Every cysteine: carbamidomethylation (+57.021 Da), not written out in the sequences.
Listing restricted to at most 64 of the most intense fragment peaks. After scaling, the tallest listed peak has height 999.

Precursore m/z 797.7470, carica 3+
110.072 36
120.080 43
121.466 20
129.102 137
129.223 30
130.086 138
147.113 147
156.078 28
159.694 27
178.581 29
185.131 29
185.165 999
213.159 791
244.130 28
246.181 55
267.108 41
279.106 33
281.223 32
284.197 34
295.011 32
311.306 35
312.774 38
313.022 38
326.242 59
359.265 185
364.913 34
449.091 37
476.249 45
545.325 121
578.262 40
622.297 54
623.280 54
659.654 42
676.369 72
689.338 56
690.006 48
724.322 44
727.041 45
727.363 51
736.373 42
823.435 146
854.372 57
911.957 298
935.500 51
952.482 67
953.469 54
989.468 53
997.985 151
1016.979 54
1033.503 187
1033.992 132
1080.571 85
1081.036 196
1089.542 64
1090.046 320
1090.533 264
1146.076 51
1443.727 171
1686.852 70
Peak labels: {"y1": 147.113, "y2": 246.181, "y3": 359.265, "y5": 545.325, "y6": 676.369, "y7": 823.435, "y8": 952.482, "y9": 1080.571, "y12": 1443.727, "y15(2+)": 911.957, "y17(2+)": 997.985, "y18(2+)": 1033.503, "y18(3+)": 689.338, "y19(2+)": 1090.046, "b2": 213.159, "b3": 326.242, "b18(2+)": 1016.979, "y1-H2O": 129.102, "y1-NH3": 130.086, "y17-NH3(2+)": 989.468, "y19-H2O(2+)": 1081.036, "a2": 185.165, "internal DK": 244.130, "internal HE": 267.108, "internal VIA": 284.197, "Imm-H": 110.072, "Imm-F": 120.080}
Top candidate: IVIAGN[+0.9840]HELTFDKEFMADLVK (99%)
Monoisotopic mass: 2390.2192 Da; Error: -0.0 ppm; Explained intensity: 74%; Bond coverage: 13 of 20; Protein match: Metallophosphoesterase MPPED2 (MPPED2, Q15777); Neutral mass: 2390.219 Da

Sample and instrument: The sample originates from Homo sapiens. The protease used was trypsin. Fragmented using HCD.